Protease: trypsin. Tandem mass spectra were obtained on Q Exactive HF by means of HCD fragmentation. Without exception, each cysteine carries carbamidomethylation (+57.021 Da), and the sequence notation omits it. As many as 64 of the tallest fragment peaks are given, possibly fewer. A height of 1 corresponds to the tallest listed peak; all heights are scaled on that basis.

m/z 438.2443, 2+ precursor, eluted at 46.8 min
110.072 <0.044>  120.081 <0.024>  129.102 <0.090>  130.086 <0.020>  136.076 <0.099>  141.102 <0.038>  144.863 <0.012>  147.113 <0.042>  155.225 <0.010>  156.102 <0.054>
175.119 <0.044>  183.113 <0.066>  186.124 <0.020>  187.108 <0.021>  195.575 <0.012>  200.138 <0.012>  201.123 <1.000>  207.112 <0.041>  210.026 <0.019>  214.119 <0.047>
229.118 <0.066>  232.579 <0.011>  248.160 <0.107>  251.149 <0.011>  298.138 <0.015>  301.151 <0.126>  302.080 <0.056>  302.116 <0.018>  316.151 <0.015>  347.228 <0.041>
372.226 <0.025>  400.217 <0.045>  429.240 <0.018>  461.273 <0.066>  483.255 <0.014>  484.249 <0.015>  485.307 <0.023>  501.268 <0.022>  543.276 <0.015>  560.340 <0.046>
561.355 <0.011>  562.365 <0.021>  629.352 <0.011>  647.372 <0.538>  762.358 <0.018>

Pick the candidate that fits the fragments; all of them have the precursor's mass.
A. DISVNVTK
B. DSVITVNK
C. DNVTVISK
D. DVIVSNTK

Best fit: A
Tally of matched b and y ions: 8 for A, 2 for B, 2 for C and 2 for D.

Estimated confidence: very high
Peak identities:
- y1-H2O, 129.102
- y1-NH3, 130.086
- y1, 147.113
- int VN-CO, 186.124
- int SV, 187.108
- a2, 201.123
- int VN, 214.119
- b2, 229.118
- y2, 248.160
- b3-H2O, 298.138
- int SVN, 301.151
- b3, 316.151
- y3, 347.228
- int SVNV, 400.217
- p-H2O²⁺, 429.240
- y4, 461.273
- y5, 560.340
- y6, 647.372